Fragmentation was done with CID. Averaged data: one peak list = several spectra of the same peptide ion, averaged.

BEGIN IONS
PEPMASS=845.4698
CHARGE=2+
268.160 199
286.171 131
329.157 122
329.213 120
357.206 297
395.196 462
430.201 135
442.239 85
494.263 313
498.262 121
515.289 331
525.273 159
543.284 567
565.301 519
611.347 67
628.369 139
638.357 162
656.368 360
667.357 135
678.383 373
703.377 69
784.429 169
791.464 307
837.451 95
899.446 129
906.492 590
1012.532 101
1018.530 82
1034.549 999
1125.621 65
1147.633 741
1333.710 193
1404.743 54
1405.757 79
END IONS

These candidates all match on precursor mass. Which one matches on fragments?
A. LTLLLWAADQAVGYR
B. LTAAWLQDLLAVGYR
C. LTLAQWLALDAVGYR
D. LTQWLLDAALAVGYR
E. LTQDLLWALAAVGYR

Best fit: B

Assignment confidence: almost certain, 99%
Identified fragments:
1034.549 y9
1147.633 y10
906.492 y8
543.284 b5
565.301 y5
395.196 y3
678.383 y6
656.368 b6
515.289 a5
494.263 y4
791.464 y7
357.206 b4
268.160 b3-18
1333.710 y11
784.429 b7
638.357 b6-18
525.273 b5-18
628.369 a6
430.201 int TAAW
667.357 y11^2
286.171 b3
899.446 b8
329.157 int AAW
329.213 a4
1012.532 b9
442.239 int AAWL
1405.757 y12 iso1
1125.621 b10
1404.743 y12